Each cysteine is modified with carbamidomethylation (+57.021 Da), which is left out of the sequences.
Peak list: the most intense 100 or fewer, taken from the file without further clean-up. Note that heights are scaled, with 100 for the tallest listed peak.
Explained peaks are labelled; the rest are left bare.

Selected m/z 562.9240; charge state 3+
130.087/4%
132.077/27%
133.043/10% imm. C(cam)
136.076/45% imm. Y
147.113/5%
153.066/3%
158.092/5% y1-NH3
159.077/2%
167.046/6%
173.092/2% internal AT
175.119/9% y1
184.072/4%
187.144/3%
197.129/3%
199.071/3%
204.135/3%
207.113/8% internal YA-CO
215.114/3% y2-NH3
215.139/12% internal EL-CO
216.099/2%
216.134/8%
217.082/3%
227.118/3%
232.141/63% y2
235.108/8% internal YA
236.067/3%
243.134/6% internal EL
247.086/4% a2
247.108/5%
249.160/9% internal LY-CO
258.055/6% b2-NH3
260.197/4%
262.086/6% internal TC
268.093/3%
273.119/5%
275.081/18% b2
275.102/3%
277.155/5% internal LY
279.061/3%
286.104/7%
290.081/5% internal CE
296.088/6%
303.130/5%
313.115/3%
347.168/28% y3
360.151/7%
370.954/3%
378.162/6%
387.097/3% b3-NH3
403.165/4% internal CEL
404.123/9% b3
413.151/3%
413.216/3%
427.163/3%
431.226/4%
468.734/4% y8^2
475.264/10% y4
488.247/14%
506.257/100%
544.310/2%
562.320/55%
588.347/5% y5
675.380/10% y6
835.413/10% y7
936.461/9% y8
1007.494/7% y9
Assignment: NCELYATCSIKN[Deamidated]GR
Reliability: 99%
Precursor mass error: +0.0 ppm; Source protein: Coagulation factor IX (F9, F6RFT9); Location: 127-140; Order not fixed by the main ion series: N1-C2, L4-Y5

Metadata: Organism of origin: Equus caballus. Conditions of this sample: material: synovial fluid; health: osteoarthritis; extract: ProteoMiner low-abundance protein enrichment, on-bead tryptic digest. The peptides result from digestion with trypsin. The measurements were made on Q Exactive.